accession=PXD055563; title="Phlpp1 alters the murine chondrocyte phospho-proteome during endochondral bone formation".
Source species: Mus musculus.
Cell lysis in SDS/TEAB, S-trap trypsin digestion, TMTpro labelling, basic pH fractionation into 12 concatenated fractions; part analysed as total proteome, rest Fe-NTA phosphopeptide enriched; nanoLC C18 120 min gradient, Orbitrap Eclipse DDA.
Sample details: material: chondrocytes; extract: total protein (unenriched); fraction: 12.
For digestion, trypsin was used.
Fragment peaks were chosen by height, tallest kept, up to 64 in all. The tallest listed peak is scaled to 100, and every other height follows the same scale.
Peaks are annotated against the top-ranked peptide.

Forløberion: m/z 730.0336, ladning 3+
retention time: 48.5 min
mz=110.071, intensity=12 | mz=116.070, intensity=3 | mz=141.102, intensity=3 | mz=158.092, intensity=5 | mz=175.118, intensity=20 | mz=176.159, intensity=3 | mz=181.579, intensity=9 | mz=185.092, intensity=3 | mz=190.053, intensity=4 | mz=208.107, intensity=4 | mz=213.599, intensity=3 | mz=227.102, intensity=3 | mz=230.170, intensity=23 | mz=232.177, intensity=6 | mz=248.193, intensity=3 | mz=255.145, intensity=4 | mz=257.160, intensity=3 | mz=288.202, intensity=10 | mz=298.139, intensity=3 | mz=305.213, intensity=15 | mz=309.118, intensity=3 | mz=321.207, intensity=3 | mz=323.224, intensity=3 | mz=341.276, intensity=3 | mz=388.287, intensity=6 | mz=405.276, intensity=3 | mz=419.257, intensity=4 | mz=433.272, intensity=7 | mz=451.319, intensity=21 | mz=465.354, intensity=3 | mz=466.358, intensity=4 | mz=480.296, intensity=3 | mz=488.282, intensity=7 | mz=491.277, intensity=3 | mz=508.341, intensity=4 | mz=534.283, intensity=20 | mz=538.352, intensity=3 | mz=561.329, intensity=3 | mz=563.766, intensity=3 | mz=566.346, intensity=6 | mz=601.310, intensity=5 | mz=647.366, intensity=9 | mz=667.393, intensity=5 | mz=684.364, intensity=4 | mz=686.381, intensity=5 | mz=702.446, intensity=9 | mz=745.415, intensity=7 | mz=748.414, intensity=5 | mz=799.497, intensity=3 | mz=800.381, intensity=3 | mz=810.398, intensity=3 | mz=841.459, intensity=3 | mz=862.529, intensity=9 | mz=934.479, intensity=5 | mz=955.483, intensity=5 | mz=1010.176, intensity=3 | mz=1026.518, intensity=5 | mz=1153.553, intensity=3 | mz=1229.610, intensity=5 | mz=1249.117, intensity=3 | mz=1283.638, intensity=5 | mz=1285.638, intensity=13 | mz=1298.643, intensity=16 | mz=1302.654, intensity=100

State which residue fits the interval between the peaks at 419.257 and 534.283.
The residue mass of aspartate (D) is 115.027, which matches the gap of 115.026.

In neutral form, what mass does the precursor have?
2187.079 Da, calculated as (m/z − 1.00728) × 3.

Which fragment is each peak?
[(451.319, "y1"), (534.283, "b2"), (305.213, "whole tag"), (647.366, "b3"), (566.346, "y2"), (667.393, "y3"), (934.479, "b6"), (748.414, "b4"), (419.257, "b1"), (841.459, "y5")]

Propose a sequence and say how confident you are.
[+304.2071]-NDITADSNDPSSTDK[+304.2071] (almost certain, 99%)